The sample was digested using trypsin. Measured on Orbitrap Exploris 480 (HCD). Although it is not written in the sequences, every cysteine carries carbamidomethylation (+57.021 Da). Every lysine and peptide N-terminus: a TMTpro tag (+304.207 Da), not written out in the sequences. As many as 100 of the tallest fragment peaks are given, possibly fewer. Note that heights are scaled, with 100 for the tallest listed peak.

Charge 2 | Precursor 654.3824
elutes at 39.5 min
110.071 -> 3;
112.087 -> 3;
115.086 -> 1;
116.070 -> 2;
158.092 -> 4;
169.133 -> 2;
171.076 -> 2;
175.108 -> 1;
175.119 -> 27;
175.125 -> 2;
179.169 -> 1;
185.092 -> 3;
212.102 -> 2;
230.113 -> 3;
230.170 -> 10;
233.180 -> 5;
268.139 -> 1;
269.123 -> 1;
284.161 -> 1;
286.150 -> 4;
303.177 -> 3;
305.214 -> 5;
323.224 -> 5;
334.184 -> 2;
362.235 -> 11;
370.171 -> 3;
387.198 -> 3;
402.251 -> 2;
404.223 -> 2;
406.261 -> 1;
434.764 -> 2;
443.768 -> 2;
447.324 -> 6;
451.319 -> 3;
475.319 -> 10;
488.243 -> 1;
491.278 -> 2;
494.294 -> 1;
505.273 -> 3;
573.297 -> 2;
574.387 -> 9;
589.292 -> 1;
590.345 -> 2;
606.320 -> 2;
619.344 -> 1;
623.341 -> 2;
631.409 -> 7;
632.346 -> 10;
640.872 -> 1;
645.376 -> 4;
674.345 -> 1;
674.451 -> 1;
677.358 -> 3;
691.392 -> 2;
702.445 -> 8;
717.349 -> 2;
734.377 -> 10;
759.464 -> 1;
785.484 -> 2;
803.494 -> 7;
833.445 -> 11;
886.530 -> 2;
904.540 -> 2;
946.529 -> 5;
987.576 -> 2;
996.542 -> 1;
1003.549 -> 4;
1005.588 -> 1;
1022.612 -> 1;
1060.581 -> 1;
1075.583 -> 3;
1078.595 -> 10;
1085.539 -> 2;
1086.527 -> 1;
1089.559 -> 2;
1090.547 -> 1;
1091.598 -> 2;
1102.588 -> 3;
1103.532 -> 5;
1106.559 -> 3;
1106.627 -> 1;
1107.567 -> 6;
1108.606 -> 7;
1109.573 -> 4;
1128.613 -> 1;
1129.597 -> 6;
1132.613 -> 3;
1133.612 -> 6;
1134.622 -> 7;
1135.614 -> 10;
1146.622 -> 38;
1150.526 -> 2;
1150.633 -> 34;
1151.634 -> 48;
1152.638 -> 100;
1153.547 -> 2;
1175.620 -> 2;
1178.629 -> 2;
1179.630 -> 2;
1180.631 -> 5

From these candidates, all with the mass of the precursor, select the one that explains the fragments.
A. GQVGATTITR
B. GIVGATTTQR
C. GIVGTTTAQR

B, i.e. GIVGATTTQR. b and y ions with a match: 3 for A, 17 for B and 11 for C.

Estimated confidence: 0.99
Labelled peaks: 175.119 (y1 +R), 303.177 (y2 +Q), 404.223 (y3 +T), 505.273 (y4 +T), 606.320 (y5 +T), 677.358 (y6 +A), 734.377 (y7 +G), 833.445 (y8 +V), 946.529 (y9 +I), 362.235 (b1 +G), 475.319 (b2 +I), 574.387 (b3 +V), 631.409 (b4 +G), 702.445 (b5 +A), 803.494 (b6 +T), 904.540 (b7 +T), 1005.588 (b8 +T), 158.092 (y1-NH3), 286.150 (y2-NH3), 387.198 (y3-NH3), 488.243 (y4-NH3), 589.292 (y5-NH3), 717.349 (y7-NH3), 785.484 (b6-H2O), 886.530 (b7-H2O), 987.576 (b8-H2O), 447.324 (a2), 674.451 (a5), 645.376 (parent-H2O^2), 212.102 (GAT-H2O internal), 230.113 (GAT internal), 112.087 (immonium R-NH3), 305.214 (cleaved tag)